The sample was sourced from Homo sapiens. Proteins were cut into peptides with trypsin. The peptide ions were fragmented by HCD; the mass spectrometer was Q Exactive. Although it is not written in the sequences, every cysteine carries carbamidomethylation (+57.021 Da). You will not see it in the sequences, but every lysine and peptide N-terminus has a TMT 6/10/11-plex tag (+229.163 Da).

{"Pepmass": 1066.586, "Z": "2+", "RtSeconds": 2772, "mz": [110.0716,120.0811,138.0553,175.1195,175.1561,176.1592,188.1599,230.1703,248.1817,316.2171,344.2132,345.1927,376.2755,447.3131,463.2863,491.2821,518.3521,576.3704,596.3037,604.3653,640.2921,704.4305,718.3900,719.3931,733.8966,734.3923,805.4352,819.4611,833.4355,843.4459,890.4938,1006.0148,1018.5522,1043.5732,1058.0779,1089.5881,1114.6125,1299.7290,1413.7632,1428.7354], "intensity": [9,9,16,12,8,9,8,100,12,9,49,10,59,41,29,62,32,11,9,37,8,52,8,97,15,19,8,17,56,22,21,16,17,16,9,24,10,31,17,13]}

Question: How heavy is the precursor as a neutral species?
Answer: 2131.157 Da, the result of (m/z minus 1.00728) times 2.

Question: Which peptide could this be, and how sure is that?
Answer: NFIN(+0.98)NPLAQADWAAK
How sure: 99%
Other contenders: n/a

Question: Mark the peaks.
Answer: intact tag at 230.1703, b4 at 719.3931, b2 at 491.2821, y1 at 376.2755, b5 at 833.4355, y4 at 704.4305, b1 at 344.2132, y2 at 447.3131, b3 at 604.3653, y3 at 518.3521, y10 at 1299.7290, a2 at 463.2863, y8 at 1089.5881, y6 at 890.4938, y5 at 819.4611, y11 at 1413.7632, y7 at 1018.5522, b7 at 1043.5732, b11 at 1428.7354, a3 at 576.3704, b8 at 1114.6125, precursor-NH3²⁺ at 1058.0779, imm(F) at 120.0811, a1 at 316.2171, int. PLAQAD at 596.3037